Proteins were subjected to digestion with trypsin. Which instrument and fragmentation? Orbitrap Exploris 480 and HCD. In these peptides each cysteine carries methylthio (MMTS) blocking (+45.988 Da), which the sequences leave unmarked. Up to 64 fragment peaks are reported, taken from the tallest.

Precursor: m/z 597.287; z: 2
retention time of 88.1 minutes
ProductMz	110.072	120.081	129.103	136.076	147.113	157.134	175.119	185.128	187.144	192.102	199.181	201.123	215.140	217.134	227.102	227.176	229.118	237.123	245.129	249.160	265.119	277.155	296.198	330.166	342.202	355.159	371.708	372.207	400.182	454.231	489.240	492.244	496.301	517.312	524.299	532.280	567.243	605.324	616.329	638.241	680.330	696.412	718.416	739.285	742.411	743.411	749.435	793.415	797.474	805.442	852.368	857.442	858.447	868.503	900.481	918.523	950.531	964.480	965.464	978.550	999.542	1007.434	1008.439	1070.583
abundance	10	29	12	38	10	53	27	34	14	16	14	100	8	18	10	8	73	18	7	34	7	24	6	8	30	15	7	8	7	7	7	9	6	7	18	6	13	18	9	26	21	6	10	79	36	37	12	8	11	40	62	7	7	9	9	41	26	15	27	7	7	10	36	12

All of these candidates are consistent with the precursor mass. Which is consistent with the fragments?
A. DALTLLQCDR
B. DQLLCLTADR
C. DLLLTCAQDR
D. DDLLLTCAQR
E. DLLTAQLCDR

Chosen: C (DLLLTCAQDR).

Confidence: 99%
Fragment assignments: 175.119 [y1], 489.240 [y4], 638.241 [y5], 739.285 [y6], 852.368 [y7], 965.464 [y8], 229.118 [b2], 342.202 [b3], 201.123 [a2]
Likely also present: LYLSLLTESR, charge 2, m/z 597.84; its peaks: 277.155 [b2], 492.244 [y4], 605.324 [y5], 805.442 [y7], 918.523 [y8]